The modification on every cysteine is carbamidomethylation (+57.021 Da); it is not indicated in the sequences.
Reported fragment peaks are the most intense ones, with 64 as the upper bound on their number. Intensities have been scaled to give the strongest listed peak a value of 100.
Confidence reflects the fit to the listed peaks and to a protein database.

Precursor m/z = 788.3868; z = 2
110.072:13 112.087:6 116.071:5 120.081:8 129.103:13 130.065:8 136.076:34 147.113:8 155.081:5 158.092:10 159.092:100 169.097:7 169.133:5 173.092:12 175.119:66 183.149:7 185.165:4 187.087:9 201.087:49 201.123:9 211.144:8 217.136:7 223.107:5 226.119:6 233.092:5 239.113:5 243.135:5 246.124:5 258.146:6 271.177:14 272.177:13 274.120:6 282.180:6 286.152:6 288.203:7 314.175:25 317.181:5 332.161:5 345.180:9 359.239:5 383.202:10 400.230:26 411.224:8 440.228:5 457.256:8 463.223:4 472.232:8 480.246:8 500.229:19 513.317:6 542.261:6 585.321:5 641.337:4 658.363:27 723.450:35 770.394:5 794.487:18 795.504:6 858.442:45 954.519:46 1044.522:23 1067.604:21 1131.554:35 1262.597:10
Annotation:
y_1 +R 175.119
y_2 +L 288.203
y_3 +A 359.239
y_6 +GNQ 658.363
y_8 +AE 858.442
y_9 +W 1044.522
y_10 +S 1131.554
y_11 +M 1262.597
b_2 +AE 201.087
b_3 +L 314.175
y_1-NH3 158.092
y_2-NH3 271.177
y_6-NH3 641.337
a_2 173.092
internal EL 243.135
internal SW-CO 246.124
internal SW 274.120
internal LMS 332.161
immonium R-NH3 112.087
immonium W 159.092
Assignment: AELMSWAEGNQALR (prob. 99%)
Modifications: none
Monoisotopic mass: 1574.7511 Da
Intensity explained: 50%
Backbone bonds with an ion: 9 of 13
Precursor neutral mass: 1574.759 Da
Residues whose order the peaks leave open: A1-E2, A7-E8, G9-Q11

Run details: The sample derives from Neurospora crassa. Conditions of this sample: strain: FGSC 2489; genotype: wild type; medium: Vogel's salts, pre-grown on 2% sucrose; treatment: glucomannodextrins; dose: 2 mM; time: 2 minute. Protease used: trypsin. Acquisition was done on Q Exactive.